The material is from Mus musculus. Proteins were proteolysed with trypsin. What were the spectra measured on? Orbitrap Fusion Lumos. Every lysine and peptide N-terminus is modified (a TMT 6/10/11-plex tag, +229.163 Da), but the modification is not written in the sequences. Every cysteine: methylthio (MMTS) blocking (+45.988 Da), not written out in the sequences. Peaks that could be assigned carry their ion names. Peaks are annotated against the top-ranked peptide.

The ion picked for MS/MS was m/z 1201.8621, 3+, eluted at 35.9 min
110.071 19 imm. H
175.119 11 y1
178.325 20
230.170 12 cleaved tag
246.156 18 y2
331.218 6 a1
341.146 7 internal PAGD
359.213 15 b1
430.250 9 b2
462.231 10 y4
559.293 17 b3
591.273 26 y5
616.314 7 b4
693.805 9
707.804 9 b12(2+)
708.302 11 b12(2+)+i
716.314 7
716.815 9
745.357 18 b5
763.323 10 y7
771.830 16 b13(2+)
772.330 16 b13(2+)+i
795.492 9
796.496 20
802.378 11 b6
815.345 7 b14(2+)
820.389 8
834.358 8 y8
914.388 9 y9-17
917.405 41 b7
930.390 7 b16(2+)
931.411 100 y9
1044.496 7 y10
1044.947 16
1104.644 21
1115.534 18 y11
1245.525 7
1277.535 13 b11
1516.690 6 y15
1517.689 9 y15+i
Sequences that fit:
- EAEGEGN[Deamidated]TGSDHQSTELDGTQDAIPAGDESEAR, 99%
Formula: C140[13C]4H224N41[15N]O66 | Error: +2.1 ppm | Intensity explained: 79% | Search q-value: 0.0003 | Species: Mus musculus | Order taken from the database: T8-D11, T15-E16, L17-D18, G19-D22, G27-D28, S30-E31